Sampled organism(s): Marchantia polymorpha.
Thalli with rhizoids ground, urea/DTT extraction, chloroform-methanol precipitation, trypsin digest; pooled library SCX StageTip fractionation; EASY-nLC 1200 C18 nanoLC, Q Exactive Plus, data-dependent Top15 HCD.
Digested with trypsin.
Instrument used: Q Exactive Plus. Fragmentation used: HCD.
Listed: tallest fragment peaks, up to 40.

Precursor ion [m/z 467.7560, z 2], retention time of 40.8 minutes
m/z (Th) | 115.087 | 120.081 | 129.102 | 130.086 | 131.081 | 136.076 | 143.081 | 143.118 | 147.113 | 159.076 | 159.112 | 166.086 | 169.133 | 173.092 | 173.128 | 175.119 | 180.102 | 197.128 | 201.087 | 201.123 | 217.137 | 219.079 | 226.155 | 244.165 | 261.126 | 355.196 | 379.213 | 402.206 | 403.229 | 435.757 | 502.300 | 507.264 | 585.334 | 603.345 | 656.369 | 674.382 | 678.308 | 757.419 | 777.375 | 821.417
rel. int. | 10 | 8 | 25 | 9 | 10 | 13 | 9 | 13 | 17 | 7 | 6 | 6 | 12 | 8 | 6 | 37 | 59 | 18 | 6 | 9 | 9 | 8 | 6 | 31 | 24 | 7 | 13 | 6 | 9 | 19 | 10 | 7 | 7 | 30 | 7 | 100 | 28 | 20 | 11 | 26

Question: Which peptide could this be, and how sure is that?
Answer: IM(ox)ATVLDR
Certainty: 99%

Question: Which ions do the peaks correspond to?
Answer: 175.12 [y1] | 403.23 [y3] | 502.30 [y4] | 603.35 [y5] | 674.38 [y6] | 821.42 [y7] | 261.13 [b2] | 585.33 [y5-H2O] | 656.37 [y6-H2O] | 757.42 [y7-CH4SO] | 402.21 [y7-H2O++] | 197.13 [b2-CH4SO] | 435.76 [prec-CH4SO++]

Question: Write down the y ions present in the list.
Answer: y1, y3, y4, y5, y6 and y7.

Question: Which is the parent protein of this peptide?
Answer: glycerol-3-phosphate 1-O-acyltransferase (AXG93_2402s1280, A0A176VTE1), residues 176 to 183 (other genes whose proteins hold it: 1).

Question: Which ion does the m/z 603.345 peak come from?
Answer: m/z 603.345 is assigned as y5, that is, the last 5 residues (TVLDR), charge 1+.